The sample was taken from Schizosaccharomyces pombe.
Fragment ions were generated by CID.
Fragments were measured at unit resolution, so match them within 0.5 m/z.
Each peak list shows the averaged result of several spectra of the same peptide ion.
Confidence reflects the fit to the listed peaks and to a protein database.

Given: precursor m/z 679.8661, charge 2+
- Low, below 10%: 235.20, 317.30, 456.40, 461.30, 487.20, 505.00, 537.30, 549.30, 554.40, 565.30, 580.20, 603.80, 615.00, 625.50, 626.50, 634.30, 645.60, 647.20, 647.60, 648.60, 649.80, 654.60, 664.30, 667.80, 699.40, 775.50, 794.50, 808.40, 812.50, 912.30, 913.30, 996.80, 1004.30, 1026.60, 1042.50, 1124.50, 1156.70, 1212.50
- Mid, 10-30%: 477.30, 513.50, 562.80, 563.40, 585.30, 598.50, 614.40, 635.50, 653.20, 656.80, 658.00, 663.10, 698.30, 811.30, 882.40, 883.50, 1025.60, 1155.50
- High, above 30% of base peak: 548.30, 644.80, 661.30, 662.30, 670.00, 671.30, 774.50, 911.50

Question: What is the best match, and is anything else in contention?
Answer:
1. YAVNHLIAC[Carbamidomethyl]IGK - 0.99

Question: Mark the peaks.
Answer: [(661.30, "y6"), (671.30, "prec-H2O++"), (662.30, "y6 M+1"), (548.30, "y5"), (911.50, "y8"), (774.50, "y7"), (562.80, "y10++"), (811.30, "b7"), (1025.60, "y9"), (1155.50, "b10"), (882.40, "b8"), (698.30, "b6"), (477.30, "y4"), (513.50, "y9++"), (598.50, "y11++"), (585.30, "b5"), (1042.50, "b9"), (1212.50, "b11"), (456.40, "y8++"), (1026.60, "y9 M+1"), (775.50, "y7 M+1"), (235.20, "b2"), (1156.70, "b10 M+1"), (794.50, "b7-NH3"), (1124.50, "y10"), (699.40, "b6 M+1"), (317.30, "y3"), (549.30, "y5 M+1")]

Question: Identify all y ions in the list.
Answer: y3, y4, y5, y6, y7, y8, y9, y10 and y11.

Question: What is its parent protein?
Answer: C-22 sterol desaturase ERG5 (erg5, O13820), residues 466 to 477.